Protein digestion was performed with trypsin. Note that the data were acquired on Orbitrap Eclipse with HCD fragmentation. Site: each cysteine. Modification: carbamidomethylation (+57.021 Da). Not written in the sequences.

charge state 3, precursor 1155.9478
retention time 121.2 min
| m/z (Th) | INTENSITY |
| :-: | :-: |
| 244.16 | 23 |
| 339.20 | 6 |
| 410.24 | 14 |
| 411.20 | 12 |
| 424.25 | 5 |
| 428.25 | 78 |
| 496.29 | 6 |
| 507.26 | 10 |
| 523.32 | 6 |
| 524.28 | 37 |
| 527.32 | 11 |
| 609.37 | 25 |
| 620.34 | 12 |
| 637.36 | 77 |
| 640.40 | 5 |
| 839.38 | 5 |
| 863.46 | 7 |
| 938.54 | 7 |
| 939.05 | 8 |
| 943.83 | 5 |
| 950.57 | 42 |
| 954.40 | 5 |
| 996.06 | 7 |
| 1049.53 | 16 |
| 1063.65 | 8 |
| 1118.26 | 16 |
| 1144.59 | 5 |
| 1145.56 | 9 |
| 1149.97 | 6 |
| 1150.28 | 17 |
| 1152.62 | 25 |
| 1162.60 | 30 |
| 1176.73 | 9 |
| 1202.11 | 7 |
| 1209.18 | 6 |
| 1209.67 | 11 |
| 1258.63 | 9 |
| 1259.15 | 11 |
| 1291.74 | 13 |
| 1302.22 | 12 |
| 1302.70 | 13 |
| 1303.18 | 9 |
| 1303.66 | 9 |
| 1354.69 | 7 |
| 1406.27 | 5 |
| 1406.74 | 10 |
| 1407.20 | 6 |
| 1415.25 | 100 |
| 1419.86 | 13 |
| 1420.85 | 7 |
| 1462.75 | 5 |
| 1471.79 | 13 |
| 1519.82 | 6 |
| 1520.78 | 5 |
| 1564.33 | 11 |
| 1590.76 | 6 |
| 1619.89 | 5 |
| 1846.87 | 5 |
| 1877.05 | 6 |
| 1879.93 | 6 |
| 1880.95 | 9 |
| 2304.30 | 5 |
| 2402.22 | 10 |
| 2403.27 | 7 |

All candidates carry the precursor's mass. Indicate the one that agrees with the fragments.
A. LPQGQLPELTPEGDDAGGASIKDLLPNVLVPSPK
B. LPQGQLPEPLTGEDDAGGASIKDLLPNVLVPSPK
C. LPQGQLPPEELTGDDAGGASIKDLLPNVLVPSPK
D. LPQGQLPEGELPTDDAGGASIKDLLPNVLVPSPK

(D)
A count of matched b and y ions gives 25 for A, 25 for B, 23 for C and 29 for D.

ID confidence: 0.98
Peaks accounted for: y2 at 244.16, b3 at 339.20, y4-H2O at 410.24, int. PQGQ at 411.20, int. LPNV at 424.25, y4 at 428.25, a5 at 496.29, b5-NH3 at 507.26, y10-H2O++ at 523.32, b5 at 524.28, y5 at 527.32, a6 at 609.37, b6-NH3 at 620.34, b6 at 637.36, y6 at 640.40, b8 at 863.46, y19++ at 938.54, y19++ M+1 at 939.05, y9 at 950.57, y20++ at 996.06, b10 at 1049.53, y10 at 1063.65, y33+++ at 1118.26, b11-H2O at 1144.59, b23++ at 1145.56, precursor-H2O+++ at 1149.97, precursor-NH3+++ at 1150.28, y23++ at 1152.62, b11 at 1162.60, y11 at 1176.73, b24++ at 1202.11, y24++ at 1209.18, b25++ at 1258.63, y12 at 1291.74, y26++ at 1302.22, y28-NH3++ at 1406.74, y28++ at 1415.25, y13 at 1419.86, y29++ at 1471.79, b30++ at 1519.82, y31++ at 1564.33, b15 at 1590.76, b19 at 1846.87